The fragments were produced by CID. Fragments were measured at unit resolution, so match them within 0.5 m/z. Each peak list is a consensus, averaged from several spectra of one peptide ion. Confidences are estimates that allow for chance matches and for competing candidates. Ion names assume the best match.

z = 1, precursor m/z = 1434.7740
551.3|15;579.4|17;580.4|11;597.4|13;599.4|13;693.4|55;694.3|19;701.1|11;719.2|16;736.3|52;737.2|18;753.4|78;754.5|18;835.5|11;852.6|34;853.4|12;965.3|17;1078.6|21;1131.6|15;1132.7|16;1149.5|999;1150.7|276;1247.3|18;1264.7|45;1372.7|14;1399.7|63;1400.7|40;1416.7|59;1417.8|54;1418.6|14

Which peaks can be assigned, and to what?
753.4 is y7+ | 754.5 is y7+ 13C | 852.6 is y8+ | 853.4 is y8+ 13C | 1078.6 is y10+ | 1149.5 is y11+ | 1150.7 is y11+ 13C | 1264.7 is y12+ | 1416.7 is precursor-H2O+

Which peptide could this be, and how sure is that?
1. GLDAILVPGGFGYR (0.99)

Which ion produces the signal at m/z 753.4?
The signal at m/z 753.4 corresponds to y7+, namely the last 7 residues (PGGFGYR), charge 1+.